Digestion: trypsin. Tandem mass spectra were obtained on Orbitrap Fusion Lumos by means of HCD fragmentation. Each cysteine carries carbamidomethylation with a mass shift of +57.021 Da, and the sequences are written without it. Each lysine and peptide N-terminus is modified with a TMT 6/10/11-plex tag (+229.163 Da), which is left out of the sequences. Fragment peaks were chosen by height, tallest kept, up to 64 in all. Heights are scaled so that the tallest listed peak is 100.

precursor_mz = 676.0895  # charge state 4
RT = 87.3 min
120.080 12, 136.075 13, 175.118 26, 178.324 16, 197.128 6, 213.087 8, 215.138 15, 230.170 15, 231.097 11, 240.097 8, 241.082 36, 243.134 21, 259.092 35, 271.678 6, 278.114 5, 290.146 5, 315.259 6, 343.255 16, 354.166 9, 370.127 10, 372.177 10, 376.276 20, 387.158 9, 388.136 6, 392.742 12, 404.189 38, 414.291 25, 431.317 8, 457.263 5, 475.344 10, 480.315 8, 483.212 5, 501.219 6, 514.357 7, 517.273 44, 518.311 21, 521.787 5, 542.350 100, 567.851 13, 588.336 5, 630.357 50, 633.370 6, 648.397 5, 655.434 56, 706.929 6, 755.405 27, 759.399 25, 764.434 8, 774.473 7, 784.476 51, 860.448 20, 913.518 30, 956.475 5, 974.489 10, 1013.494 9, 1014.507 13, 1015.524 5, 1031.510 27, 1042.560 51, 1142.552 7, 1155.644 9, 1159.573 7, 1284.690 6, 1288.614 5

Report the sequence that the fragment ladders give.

The uncharged mass of the precursor at m/z 676.0895 (4+) is 2700.329 Da.

y series, C-terminal end first, starting from the mass of water plus a proton (19.018):
y1 175.118: +156.100 = R
y2 290.146: +115.028 = D
y3 404.189: +114.043 = N
y4 517.273: +113.084 = L/I
y5 630.357: +113.084 = L/I
y6 759.399: +129.042 = E
y7 860.448: +101.049 = T
y8 974.489: +114.041 = N
y9 1031.510: +57.021 = G
y10 1159.573: +128.063 = Q
y11 1288.614: +129.041 = E
Gap between the last y ion and the whole peptide (MH+): 1412.72 = an unread stretch

b series read N-terminus first; origin at a proton (1.007):
b1 343.255: +342.248 = L/I with the terminal +229.16
b2 414.291: +71.036 = A
b3 542.350: +128.059 = Q
b4 655.434: +113.084 = L/I
b5 784.476: +129.042 = E
b6 913.518: +129.042 = E
b7 1042.560: +129.042 = E
b8 1155.644: +113.084 = L/I
b9 1284.690: +129.046 = E

Across the two ladders, b 1284.690 to the complement of y 1288.614: 129.04 = E

The matched peptide is IAQLEEELEEEQGNTELINDR, calculated mass 2700.329 Da. The mass differences alone cannot distinguish L from I.

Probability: 0.99
Annotation: 175.12 -> y1, 213.09 -> internal-TE-H2O, 215.14 -> internal-LE-CO, 230.17 -> whole tag, 231.10 -> internal-TE, 241.08 -> internal-EE-H2O, 243.13 -> internal-LE, 259.09 -> internal-EE, 290.15 -> y2, 315.26 -> a1, 343.26 -> b1, 354.17 -> internal-LEE-H2O, 370.13 -> internal-EEE-H2O, 372.18 -> internal-LEE, 387.16 -> y3-NH3, 388.14 -> internal-EEE, 404.19 -> y3, 414.29 -> b2, 457.26 -> internal-TELI, 501.22 -> internal-LEEE, 514.36 -> a3, 517.27 -> y4, 542.35 -> b3, 630.36 -> y5, 655.43 -> b4, 759.40 -> y6, 784.48 -> b5, 860.45 -> y7, 913.52 -> b6, 956.48 -> y8-H2O, 974.49 -> y8, 1013.49 -> y9-H2O, 1031.51 -> y9, 1042.56 -> b7, 1142.55 -> y10-NH3, 1155.64 -> b8, 1159.57 -> y10, 1284.69 -> b9, 1288.61 -> y11